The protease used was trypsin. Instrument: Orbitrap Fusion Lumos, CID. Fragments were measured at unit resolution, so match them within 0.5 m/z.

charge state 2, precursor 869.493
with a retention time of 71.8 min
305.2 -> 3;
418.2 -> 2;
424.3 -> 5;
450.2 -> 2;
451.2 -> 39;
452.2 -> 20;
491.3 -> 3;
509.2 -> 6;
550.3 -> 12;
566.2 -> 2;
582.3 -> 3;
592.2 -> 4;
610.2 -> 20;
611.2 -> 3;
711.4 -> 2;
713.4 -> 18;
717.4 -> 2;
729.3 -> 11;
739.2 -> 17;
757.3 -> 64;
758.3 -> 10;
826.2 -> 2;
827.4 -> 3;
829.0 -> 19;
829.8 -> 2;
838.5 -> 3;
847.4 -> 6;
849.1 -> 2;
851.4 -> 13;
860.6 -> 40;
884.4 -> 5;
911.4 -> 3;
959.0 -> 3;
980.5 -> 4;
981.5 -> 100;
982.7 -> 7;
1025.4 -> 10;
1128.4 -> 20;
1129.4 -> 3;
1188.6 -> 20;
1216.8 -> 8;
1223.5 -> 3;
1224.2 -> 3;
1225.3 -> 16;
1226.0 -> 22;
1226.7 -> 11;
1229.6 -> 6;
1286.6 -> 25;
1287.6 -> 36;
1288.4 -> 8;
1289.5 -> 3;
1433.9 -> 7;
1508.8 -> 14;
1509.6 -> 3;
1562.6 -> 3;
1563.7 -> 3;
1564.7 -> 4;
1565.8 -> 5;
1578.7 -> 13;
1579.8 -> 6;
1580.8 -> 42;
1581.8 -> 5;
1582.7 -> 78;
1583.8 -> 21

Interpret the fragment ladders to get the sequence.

The 2+ precursor at m/z 869.493 corresponds to a neutral mass of 1736.971 Da.

For the y series, read from the C-terminus and start from water plus a proton (19.018):
y1 451.2: +432.2 = K(+304.21)
y2 550.3: +99.1 = V
y3 713.4: +163.1 = Y
y4 827.4: +114.0 = N
y5 884.4: +57.0 = G
y6 981.5: +97.1 = P
y7 1128.4: +146.9 = F
y8 1229.6: +101.2 = T
y9 1286.6: +57.0 = G
The whole peptide (MH+) lies 451.4 above the last y ion, matching F with the terminal +304.21

Starting from a proton (1.007), the b series reads from the N-terminus:
b1 452.2: +451.2 = F with the terminal +304.21
b2 509.2: +57.0 = G
b3 610.2: +101.0 = T
b4 757.3: +147.1 = F
b6 911.4: +154.1 = maybe G + P; order not shown
b7 1025.4: +114.0 = N
b8 1188.6: +163.2 = Y
b9 1287.6: +99.0 = V
Subtract the last b ion from the whole peptide (MH+, less water): 432.4 = K(+304.21)

The peptide that matches is (+304.21)-FGTFPGNYVK(+304.21), with a calculated mass of 1736.975 Da.

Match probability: 99%
Fragment annotation:
y6+	981.5
b4+	757.3
precursor-H2O++	860.6
y1+	451.2
b9+	1287.6
y9+	1286.6
b3+	610.2
y7+	1128.4
b1+	452.2
b8+	1188.6
y3+	713.4
b4-H2O+	739.2
y2+	550.3
a4+	729.3
b7+	1025.4
b4+ iso1	758.3
b9+ iso1	1288.4
b2+	509.2
y8+	1229.6
a1+	424.3
y5+	884.4
b3-H2O+	592.2
a3+	582.3
b6+	911.4
y7+ iso1	1129.4
y4+	827.4
b3+ iso1	611.2